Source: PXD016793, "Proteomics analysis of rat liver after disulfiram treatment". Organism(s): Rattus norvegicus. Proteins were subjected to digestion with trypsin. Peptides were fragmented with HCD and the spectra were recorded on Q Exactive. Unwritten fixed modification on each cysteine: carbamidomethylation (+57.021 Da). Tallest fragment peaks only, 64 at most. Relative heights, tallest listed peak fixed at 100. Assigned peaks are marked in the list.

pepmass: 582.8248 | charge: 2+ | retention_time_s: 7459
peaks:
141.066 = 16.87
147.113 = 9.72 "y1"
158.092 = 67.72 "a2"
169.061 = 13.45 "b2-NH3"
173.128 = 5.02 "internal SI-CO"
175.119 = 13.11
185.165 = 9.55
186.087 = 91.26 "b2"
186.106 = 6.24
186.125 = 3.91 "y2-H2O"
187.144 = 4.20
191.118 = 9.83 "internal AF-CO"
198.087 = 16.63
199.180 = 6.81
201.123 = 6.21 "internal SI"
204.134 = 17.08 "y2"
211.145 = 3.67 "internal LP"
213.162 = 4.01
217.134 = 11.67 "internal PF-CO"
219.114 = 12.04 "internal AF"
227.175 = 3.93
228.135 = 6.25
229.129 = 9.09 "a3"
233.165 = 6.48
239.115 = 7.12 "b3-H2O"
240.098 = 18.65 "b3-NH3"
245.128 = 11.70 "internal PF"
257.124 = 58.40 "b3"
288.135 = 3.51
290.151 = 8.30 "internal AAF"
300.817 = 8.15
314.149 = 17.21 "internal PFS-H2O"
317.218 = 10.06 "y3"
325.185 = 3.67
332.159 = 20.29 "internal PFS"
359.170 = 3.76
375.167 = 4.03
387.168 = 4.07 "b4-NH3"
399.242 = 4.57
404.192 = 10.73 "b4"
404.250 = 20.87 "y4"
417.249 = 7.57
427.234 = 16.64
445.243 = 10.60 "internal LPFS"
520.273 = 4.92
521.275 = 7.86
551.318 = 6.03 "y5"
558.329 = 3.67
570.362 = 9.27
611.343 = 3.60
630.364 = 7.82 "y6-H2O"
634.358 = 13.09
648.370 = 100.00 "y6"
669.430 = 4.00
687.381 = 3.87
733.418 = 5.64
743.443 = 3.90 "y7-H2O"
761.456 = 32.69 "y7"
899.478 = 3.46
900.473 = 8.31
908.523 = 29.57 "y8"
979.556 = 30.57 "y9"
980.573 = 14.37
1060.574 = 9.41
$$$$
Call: NAAFLPFSIGK - secure
Calculated mass: 1163.6339 Da
Mass error: +1.0 ppm
Bond coverage: 9 of 10
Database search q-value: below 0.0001
Source protein: Cytochrome P450 2A2 (Cyp2a2, P15149)
Organism: Rattus norvegicus
Residues whose order the peaks leave open: N1-A2